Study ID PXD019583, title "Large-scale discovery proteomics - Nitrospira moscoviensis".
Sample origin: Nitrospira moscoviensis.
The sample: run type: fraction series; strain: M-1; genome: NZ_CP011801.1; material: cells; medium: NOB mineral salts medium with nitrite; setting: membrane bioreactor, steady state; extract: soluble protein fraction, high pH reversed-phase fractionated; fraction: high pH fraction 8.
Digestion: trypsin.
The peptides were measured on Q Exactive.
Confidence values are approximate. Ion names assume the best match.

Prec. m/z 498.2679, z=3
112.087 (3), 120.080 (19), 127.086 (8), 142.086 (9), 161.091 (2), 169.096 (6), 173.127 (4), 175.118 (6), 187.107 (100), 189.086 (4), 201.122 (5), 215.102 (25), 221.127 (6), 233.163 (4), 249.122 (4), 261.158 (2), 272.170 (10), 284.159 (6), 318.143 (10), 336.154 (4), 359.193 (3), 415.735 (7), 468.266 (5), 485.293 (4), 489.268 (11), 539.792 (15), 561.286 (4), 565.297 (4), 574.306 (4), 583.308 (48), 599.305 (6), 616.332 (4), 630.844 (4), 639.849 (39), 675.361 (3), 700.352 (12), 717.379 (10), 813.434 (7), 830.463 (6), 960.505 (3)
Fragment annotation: a2+ = 187.107, y10++ = 583.308, y11++ = 639.849, b2+ = 215.102, immonium F = 120.080, y9++ = 539.792, y6-NH3+ = 700.352, y8++ = 489.268, y6+ = 717.379, y2+ = 272.170, int. STF-H2O = 318.143, y7-NH3+ = 813.434, y7++ = 415.735, int. TF-CO = 221.127, y5-NH3+ = 599.305, y1+ = 175.118, y7+ = 830.463, y4-NH3+ = 468.266, int. IS = 201.122, y5+ = 616.332, int. TF = 249.122, y10-H2O++ = 574.306, int. IS-CO = 173.127, y4+ = 485.293, y11-H2O++ = 630.844, int. ST = 189.086, int. FL-CO = 233.163, int. STF = 336.154, y6++ = 359.193, y8-NH3+ = 960.505, immonium R-NH3 = 112.087, int. ST-CO = 161.091, int. FL = 261.158
First choice: DVISTFLTMGRPR (firm, 99%)
Mods: none
Formula: C65H109N19O19S
Explained intensity: 91%
Cleavages seen: 10 of 12
Precursor neutral mass: 1491.782 Da
Residues whose order the peaks leave open: D1-V2, G10-R11